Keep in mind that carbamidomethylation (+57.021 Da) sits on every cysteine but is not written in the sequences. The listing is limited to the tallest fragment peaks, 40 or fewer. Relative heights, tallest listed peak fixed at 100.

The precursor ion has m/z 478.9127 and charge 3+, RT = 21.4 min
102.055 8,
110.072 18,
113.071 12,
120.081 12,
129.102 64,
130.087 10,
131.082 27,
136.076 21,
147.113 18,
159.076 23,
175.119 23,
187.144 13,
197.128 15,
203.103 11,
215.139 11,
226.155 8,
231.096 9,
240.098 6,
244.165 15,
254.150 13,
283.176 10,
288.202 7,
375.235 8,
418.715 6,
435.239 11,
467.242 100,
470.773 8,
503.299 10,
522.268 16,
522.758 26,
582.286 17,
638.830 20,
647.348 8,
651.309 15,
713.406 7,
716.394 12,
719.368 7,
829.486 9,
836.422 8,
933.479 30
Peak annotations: 102.055 [E immonium], 131.082 [a2+], 136.076 [Y immonium], 159.076 [b2+], 175.119 [y1+], 187.144 [internal TL-CO], 197.128 [internal TL-H2O], 203.103 [internal TE-CO], 215.139 [internal TL], 231.096 [internal TE], 244.165 [a3+], 254.150 [b3-H2O+], 283.176 [internal PGK], 418.715 [y7++], 435.239 [y3+], 467.242 [y8++], 522.268 [y4+], 522.758 [y9-H2O++], 582.286 [y10++], 638.830 [y11++], 651.309 [y5+], 836.422 [y7+], 933.479 [y8+]
Proposed sequence: GTLTEPGKESPYR (0.99)
PTMs: none | Monoisotopic mass: 1433.7151 Da | Share of listed intensity explained: 67% | Order not shown by the fragments: G1-T2, T4-E5, G7-K8, P11-Y12

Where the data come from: Proteolytic enzyme: trypsin.